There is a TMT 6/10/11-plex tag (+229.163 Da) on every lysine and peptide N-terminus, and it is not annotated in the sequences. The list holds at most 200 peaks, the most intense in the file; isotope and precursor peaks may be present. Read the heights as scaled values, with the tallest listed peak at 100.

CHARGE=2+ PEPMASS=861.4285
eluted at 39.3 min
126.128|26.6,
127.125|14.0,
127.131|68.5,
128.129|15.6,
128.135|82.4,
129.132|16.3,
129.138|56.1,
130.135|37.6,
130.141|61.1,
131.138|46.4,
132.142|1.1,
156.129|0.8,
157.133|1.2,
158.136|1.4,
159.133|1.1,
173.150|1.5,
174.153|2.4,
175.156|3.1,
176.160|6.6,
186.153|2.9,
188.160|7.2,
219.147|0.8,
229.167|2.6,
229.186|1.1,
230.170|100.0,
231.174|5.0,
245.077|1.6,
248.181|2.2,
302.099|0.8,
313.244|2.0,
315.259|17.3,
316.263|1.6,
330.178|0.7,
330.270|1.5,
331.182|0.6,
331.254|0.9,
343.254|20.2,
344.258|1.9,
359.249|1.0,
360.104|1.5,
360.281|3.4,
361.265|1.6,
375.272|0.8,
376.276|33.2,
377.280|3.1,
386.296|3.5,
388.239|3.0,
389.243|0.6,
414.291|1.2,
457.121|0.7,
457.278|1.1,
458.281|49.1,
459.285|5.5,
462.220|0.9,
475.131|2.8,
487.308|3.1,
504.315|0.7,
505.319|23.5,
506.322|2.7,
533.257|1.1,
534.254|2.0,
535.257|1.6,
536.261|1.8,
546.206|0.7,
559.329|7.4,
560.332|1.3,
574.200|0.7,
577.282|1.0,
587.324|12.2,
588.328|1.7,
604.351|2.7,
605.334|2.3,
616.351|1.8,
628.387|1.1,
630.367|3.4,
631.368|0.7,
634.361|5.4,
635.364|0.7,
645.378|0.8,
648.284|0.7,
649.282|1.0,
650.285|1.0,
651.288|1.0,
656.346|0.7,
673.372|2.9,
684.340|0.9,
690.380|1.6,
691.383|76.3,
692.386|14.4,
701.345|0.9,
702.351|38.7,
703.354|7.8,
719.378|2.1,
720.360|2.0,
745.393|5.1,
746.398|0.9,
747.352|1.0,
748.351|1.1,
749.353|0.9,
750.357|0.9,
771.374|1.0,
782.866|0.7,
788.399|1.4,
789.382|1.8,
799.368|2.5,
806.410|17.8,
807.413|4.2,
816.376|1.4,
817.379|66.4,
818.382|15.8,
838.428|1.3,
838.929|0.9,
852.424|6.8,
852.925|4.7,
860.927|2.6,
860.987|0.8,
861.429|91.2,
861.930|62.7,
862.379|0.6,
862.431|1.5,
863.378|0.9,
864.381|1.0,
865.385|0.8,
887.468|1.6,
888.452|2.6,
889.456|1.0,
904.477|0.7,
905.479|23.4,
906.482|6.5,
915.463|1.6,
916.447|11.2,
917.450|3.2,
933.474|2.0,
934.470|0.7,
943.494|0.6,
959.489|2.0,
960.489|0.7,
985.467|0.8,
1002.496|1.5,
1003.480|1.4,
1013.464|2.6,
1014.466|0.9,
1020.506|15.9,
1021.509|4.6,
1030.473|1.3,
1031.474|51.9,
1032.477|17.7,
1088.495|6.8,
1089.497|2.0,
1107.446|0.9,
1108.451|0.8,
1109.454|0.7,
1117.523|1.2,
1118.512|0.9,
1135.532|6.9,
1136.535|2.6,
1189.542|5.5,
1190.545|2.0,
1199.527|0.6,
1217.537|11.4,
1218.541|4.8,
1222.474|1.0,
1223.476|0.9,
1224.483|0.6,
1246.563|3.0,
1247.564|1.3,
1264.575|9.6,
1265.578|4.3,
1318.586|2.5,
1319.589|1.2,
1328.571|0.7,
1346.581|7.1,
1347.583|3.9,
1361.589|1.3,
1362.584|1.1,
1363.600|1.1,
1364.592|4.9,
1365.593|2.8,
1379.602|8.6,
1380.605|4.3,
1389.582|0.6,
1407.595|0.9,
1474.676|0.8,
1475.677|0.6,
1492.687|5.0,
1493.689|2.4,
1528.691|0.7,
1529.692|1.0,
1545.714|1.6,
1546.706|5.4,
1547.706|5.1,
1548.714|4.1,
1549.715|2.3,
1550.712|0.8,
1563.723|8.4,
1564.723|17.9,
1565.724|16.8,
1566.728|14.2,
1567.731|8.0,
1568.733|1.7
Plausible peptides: {"LDEDDVDGEEK": "confident"}
Modified residues: only the fixed ones; Molecular formula: C66[13C]8H118N14[15N]2O30; Matched intensity: 86%; Backbone bonds with an ion: 10 of 10; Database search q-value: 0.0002; From protein: Sarcomere length short, isoform B (sals, Q9VGN4); Measured neutral mass: 1720.842 Da
Interpreted peaks:
ion	m/z
reporter ion	126.128
reporter ion	127.125
reporter ion	127.131
reporter ion	128.129
reporter ion	128.135
reporter ion	129.132
reporter ion	129.138
reporter ion	130.135
reporter ion	130.141
reporter ion	131.138
reporter ion 13C	132.142
intact tag	230.170
intact tag 13C	231.174
int(DE)	245.077
int(DGE)	302.099
a1+	315.259
a1+ 13C	316.263
b1+	343.254
b1+ 13C	344.258
y1-NH3+	359.249
int(DED)	360.104
y1+	376.276
y1+ 13C	377.280
b2+	458.281
b2+ 13C	459.285
int(DEDD)	475.131
y2-H2O+	487.308
y2+	505.319
y2+ 13C	506.322
a3+	559.329
a3+ 13C	560.332
b3+	587.324
b3+ 13C	588.328
y3-H2O+	616.351
y3+	634.361
y3+ 13C	635.364
y4-H2O+	673.372
b4-H2O+	684.340
y4+	691.383
y4+ 13C	692.386
b4+	702.351
b4+ 13C	703.354
y5-H2O+	788.399
y5-NH3+	789.382
b5-H2O+	799.368
y5+	806.410
y5+ 13C	807.413
b5+	817.379
b5+ 13C	818.382
precursor-H2O++	852.424
precursor-H2O++ 13C	852.925
precursor++	861.429
precursor++ 13C	861.930
precursor++ 13C2	862.431
y6-H2O+	887.468
y6-NH3+	888.452
y6-NH3+ 13C	889.456
y6+	905.479
y6+ 13C	906.482
b6+	916.447
b6+ 13C	917.450
y7-H2O+	1002.496
y7-NH3+	1003.480
b7-H2O+	1013.464
b7-H2O+ 13C	1014.466
y7+	1020.506
y7+ 13C	1021.509
b7+	1031.474
b7+ 13C	1032.477
b8+	1088.495
b8+ 13C	1089.497
y8-H2O+	1117.523
y8-NH3+	1118.512
y8+	1135.532
y8+ 13C	1136.535
a9+	1189.542
a9+ 13C	1190.545
b9-H2O+	1199.527
b9+	1217.537
b9+ 13C	1218.541
y9-H2O+	1246.563
y9-H2O+ 13C	1247.564
y9+	1264.575
y9+ 13C	1265.578
a10+	1318.586
a10+ 13C	1319.589
b10-H2O+	1328.571
b10+	1346.581
b10+ 13C	1347.583
y10-H2O+	1361.589
y10-H2O+ 13C	1362.584
y10+	1379.602
y10+ 13C	1380.605

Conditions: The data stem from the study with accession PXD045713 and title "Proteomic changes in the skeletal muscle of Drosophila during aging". Sample organism: Drosophila melanogaster. Conditions of this sample: run type: fraction series; strain: w1118; material: thorax (skeletal muscle), male; mixed conditions: age 1 week and 8 weeks; fraction: 13. The protease used was trypsin. Fragmentation was carried out by HCD, with Orbitrap Fusion as the instrument.